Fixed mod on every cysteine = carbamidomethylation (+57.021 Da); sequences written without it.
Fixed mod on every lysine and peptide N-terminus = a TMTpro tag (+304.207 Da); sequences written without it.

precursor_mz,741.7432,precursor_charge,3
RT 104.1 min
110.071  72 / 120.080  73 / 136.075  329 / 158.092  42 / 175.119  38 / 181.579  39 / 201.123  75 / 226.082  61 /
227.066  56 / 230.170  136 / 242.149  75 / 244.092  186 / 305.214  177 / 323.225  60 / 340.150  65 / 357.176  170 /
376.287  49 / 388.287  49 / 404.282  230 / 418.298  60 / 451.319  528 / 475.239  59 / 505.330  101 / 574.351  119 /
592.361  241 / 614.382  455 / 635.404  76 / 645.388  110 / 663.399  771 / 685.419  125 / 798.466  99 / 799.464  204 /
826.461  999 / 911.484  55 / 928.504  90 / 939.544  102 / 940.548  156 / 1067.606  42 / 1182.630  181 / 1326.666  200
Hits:
  VTSAYLQDIENAYK (0.99)
Intensity explained: 82% | Organism: Mus musculus | Order not shown by the fragments: none
Peak identities:
110.071  72 n/a / 120.080  73 n/a / 136.075  329 immonium Y / 158.092  42 n/a / 175.119  38 n/a / 181.579  39 n/a / 201.123  75 n/a / 226.082  61 n/a /
227.066  56 n/a / 230.170  136 n/a / 242.149  75 int(LQ) / 244.092  186 int(QD) / 305.214  177 intact tag / 323.225  60 n/a / 340.150  65 n/a / 357.176  170 int(LQD) /
376.287  49 a1 / 388.287  49 n/a / 404.282  230 b1 / 418.298  60 n/a / 451.319  528 y1 / 475.239  59 n/a / 505.330  101 b2 / 574.351  119 b3-H2O /
592.361  241 b3 / 614.382  455 y2 / 635.404  76 a4 / 645.388  110 b4-H2O / 663.399  771 b4 / 685.419  125 y3 / 798.466  99 a5 / 799.464  204 y4 /
826.461  999 b5 / 911.484  55 y5-NH3 / 928.504  90 y5 / 939.544  102 b6 / 940.548  156 n/a / 1067.606  42 b7 / 1182.630  181 b8 / 1326.666  200 n/a

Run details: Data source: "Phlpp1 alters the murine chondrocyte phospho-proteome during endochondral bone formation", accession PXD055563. The sample was taken from Mus musculus. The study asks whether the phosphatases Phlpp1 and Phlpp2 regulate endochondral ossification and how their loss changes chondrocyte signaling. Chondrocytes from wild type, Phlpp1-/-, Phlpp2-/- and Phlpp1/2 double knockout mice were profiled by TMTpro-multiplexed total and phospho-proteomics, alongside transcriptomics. Conditions of this sample: material: chondrocytes; extract: total protein (unenriched); fraction: 06. The protease used was trypsin. The instrument in this experiment was Orbitrap Fusion Lumos.